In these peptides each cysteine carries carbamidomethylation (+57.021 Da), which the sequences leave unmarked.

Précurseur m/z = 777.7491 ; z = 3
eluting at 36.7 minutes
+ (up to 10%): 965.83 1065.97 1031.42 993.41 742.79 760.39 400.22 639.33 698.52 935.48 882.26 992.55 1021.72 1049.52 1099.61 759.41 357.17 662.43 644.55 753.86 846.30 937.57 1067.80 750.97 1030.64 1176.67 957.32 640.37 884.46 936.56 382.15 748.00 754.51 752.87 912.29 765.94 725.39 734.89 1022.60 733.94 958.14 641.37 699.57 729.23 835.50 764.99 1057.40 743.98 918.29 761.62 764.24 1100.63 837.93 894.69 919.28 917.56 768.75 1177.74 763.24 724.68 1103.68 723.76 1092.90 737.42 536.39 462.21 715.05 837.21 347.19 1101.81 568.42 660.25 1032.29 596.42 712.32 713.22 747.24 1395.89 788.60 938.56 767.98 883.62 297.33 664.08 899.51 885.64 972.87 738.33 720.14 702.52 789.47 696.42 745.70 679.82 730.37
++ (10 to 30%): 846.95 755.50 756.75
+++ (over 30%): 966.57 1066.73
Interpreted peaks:
* 755.50 = y7
* 884.46 = y8
* 1099.61 = y10
* 698.52 = y13++
* 733.94 = y14++
* 846.95 = y16++
* 966.57 = y19++
* 1066.73 = y21++
* 400.22 = b4
* 639.33 = b7
* 935.48 = b19++
* 1049.52 = b21++
* 382.15 = b4-H2O
* 885.64 = y8 isotope
* 1100.63 = y10 isotope
Sequences that fit:
1) AKAEPAAPQ[Deamidated]APAKSQEPPVDLSK | 0.60
2) AKAEPAAPQAPAKSQEPPVDLSK as its M+1 isotope | 0.25
3) anything else | 0.15
The extra dalton could be deamidation or an isotope peak.
Protein's organism: Mus musculus
Neutral mass: 2330.225 Da

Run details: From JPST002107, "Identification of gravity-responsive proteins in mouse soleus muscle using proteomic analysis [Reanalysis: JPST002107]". Organism of origin: Mus musculus. Digestion was done with trypsin. Spectra were acquired by CID fragmentation; the instrument was LTQ Orbitrap Elite. Fragment tolerance: 0.5 m/z.